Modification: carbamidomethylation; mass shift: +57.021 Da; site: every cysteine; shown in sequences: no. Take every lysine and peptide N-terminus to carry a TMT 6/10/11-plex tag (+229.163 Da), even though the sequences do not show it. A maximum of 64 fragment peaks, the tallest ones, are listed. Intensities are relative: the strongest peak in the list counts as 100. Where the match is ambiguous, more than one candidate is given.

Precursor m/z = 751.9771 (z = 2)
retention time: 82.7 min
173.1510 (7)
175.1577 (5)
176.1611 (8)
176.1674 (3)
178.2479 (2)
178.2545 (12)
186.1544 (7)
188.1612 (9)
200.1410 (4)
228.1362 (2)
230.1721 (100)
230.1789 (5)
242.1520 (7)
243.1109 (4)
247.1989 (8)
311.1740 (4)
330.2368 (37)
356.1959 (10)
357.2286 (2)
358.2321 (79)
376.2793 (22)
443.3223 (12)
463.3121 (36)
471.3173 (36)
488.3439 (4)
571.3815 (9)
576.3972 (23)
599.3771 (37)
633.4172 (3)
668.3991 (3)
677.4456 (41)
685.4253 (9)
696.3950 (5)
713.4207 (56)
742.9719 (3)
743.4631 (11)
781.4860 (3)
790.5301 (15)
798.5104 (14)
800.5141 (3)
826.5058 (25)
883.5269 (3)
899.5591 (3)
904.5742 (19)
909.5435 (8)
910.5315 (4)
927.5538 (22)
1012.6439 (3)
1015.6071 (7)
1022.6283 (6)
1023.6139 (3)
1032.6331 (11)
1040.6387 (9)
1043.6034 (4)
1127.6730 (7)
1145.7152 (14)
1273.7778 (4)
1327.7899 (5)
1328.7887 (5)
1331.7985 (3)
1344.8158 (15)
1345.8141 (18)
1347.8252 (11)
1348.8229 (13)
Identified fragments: int NI-CO = 200.14, int NI = 228.14, tag ion = 230.17, int LQ = 242.15, int QN = 243.11, a1 = 330.24, int LQN = 356.20, b1 = 358.23, y1 = 376.28, a2 = 443.32, y2 = 463.31, b2 = 471.32, a3 = 571.38, y3 = 576.40, b3 = 599.38, y4 = 677.45, a4 = 685.43, b4-NH3 = 696.40, b4 = 713.42, precursor-H2O++ = 742.97, precursor-NH3++ = 743.46, y5 = 790.53, a5 = 798.51, b5 = 826.51, a6 = 899.56, y6 = 904.57, b6-H2O = 909.54, b6-NH3 = 910.53, b6 = 927.55, a7 = 1012.64, y7-NH3 = 1015.61, b7-H2O = 1022.63, b7-NH3 = 1023.61, y7 = 1032.63, b7 = 1040.64, b8 = 1127.67, y8 = 1145.72
Candidates, best first:
1. QLQNITLSK - 0.99
Modified residues: only the fixed ones | Elemental formula: C61[13C]8H121N15[15N]2O19 | Error: +10.8 ppm | Explained intensity: 81% | Bonds covered: 8 of 8 | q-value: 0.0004 | Observed mass: 1501.940 Da

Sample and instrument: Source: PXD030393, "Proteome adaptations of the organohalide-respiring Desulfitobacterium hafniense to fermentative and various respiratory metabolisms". The sample comes from Desulfitobacterium hafniense DCB-2. Conditions of this sample: strain: DCB-2; material: cells; extract: OFF-Gel peptide fraction; fraction: 12. Digestion was done with trypsin. Spectra were recorded on Orbitrap Fusion Lumos using HCD fragmentation.